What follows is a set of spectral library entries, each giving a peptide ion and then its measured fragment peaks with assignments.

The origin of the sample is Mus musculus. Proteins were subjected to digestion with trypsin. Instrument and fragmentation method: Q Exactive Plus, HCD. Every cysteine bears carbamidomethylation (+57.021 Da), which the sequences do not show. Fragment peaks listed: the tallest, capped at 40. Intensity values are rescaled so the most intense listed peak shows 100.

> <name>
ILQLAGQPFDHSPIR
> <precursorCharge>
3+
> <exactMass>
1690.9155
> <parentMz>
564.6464
120.081|38 <imm F>
129.066|15 <int. AG>
129.102|12
147.113|14
156.081|14
157.133|24 <int. LA-CO>
159.092|7
171.113|12
175.119|30 <y1>
185.128|25 <int. LA>
186.088|17 <int. GQ>
197.128|20
199.180|71 <a2>
201.103|6
201.123|6
214.155|22 <int. LQ-CO>
227.175|24 <b2>
233.165|26
242.150|28 <int. LQ>
261.159|6
286.140|15
355.234|27 <b3>
370.209|12 <int. QLAG>
385.254|13 <y3>
451.226|18
472.288|19 <y4>
484.750|16 <y8++>
560.291|7
609.348|32 <y5>
610.343|7
612.812|8 <y11++>
724.372|20 <y6>
730.398|25
786.474|17
844.481|6
866.442|13
958.509|12
968.495|100 <y8>
1153.587|15
1224.613|14 <y11>
Estimated probability: 0.99

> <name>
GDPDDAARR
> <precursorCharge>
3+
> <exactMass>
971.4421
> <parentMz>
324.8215
70.066|100 <imm P>
72.082|5
84.045|12
84.081|10
86.097|12
88.040|10 <imm D>
97.445|7
101.072|27
110.072|9
112.088|7 <imm R-NH3>
127.051|78
129.066|3
129.103|8
130.086|3
145.061|24 <a2>
147.113|3
173.056|22 <b2>
175.119|24 <y1>
185.093|7 <int. DP-CO>
200.139|5
213.087|5 <int. DP>
237.151|25 <y4++>
267.472|8 <y7+++>
294.665|23 <y5++>
328.113|4 <int. DPD>
352.178|30 <y6++>
385.231|3 <y3-NH3>
392.193|3 <y7-NH3++>
400.705|36 <y7++>
456.268|5 <y4-NH3>
547.250|4
555.290|3
571.296|4 <y5-NH3>
588.321|3 <y5>
619.285|3
626.290|3 <int. PDDAAR>
643.315|3
644.305|5
686.324|7 <y6-NH3>
703.347|3 <y6>
Estimated probability: 0.99

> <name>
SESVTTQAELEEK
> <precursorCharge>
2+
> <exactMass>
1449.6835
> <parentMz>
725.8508
105.028|7
110.072|10
120.081|8
129.102|34 <y1-H2O>
136.075|84
147.113|18 <y1>
154.049|9
159.112|31 <int. SV-CO>
171.076|14
185.164|10
187.107|14 <int. SV>
189.086|47 <a2>
217.081|79 <b2>
243.132|7 <int. EL>
249.160|56
257.156|8
270.779|7
286.103|95 <b3-H2O>
295.051|8
304.112|52 <b3>
327.129|8
357.175|13
381.452|7
385.169|13 <b4-H2O>
513.303|28
518.284|14 <y4>
627.227|9
718.358|32 <y6>
829.390|11 <y7-NH3>
846.416|15 <y7>
891.414|10
947.456|39 <y8>
1048.521|100 <y9>
1152.480|9
1172.483|14
1173.465|34
1233.752|10
1234.607|28 <y11>
1440.547|10
Estimated probability: 0.99